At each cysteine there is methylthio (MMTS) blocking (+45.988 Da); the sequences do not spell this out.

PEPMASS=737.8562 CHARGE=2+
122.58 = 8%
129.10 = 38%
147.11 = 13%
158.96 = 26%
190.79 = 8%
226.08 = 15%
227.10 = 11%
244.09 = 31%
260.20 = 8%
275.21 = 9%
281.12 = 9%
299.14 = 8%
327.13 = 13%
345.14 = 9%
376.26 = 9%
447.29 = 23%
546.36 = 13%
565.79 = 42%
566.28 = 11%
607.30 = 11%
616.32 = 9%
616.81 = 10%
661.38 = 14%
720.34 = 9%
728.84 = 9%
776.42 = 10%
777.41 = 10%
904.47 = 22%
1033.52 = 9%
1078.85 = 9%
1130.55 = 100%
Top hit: ENTPEQDDVATKK (0.99)
PTMs: none | Chemical formula: C60H99N17O26 | Calculated monoisotopic mass: 1473.6947 Da | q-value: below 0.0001 | Source protein: DNA topoisomerase 2 (TOP2, P06786) | Protein positions: 1312-1324
Annotation: y10 1130.55; y10^2 565.79; y1-H2O 129.10; b2 244.09; y4 447.29; y8 904.47; b2-H2O 226.08; y6 661.38; y5 546.36; b3-H2O 327.13; y1 147.11; y11-H2O^2 607.30; int PE 227.10; y7 776.42; y11^2 616.32; b3 345.14; precursor-H2O^2 728.84; y9 1033.52; y3 376.26; y2 275.21

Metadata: The sample was taken from Saccharomyces cerevisiae. Conditions of this sample: material: whole cell lysate, affinity pulldown eluate; medium: YPD; time: mid-exponential phase. Enzymatic digestion was performed using trypsin. Measurements were performed with Q Exactive as the instrument.